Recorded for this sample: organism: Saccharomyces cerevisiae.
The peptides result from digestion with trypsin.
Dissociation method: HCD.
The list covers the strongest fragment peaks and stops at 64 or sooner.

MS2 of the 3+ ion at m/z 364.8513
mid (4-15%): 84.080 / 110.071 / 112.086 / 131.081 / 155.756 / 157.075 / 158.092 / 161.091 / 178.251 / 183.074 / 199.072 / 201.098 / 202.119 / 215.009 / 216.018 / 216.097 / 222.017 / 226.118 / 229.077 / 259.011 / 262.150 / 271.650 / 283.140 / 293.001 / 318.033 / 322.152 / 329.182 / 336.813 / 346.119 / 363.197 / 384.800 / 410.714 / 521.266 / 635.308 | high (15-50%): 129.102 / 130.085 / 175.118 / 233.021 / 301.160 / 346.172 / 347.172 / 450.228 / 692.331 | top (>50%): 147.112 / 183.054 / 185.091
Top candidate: TGNKGNASTSR (99%)
Mods: none; Formula: C41H73N17O18; Calculated mass: 1091.5319 Da; Explained intensity: 24%; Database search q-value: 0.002
Ions assigned: 692.331 y7; 450.228 y4; 175.118 y1; 346.172 y3-NH3; 363.197 y3; 84.080 immonium K-NH3; 410.714 y8^2+; 521.266 y5; 635.308 y6; 112.086 immonium R-NH3; 131.081 a2; 158.092 y1-NH3; 262.150 y2